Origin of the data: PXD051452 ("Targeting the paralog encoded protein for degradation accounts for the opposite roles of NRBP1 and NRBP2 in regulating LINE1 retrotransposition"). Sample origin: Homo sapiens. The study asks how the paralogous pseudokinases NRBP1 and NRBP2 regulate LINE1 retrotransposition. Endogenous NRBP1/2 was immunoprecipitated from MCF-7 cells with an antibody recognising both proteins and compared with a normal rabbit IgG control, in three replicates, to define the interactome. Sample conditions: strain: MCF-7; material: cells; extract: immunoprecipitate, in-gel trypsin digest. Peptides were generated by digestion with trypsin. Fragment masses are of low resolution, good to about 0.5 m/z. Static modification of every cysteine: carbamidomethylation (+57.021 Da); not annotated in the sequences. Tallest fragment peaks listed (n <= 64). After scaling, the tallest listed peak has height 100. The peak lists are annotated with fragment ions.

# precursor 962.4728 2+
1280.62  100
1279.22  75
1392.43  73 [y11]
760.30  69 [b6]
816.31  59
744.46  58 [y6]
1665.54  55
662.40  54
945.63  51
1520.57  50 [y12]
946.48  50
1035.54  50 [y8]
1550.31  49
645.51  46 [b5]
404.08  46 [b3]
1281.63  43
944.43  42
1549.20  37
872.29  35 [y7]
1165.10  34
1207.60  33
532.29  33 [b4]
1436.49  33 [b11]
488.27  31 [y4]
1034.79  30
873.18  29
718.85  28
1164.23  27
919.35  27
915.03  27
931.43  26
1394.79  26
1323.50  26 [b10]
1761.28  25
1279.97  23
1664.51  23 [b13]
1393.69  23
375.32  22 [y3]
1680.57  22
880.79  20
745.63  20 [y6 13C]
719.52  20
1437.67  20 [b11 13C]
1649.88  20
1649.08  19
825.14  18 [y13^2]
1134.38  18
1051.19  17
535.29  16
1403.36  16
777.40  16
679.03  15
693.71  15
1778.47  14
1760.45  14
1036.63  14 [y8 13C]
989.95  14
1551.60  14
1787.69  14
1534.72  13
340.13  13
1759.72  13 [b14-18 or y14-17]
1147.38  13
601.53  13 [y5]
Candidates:
  M[+15.9949]QQQLDEYQE[+14.0157]LLDIK	90%
Modifications: oxidation on M1 and methylation on E10 | Matched intensity: 35% | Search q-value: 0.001 | Organism: Homo sapiens | Measured neutral mass: 1922.931 Da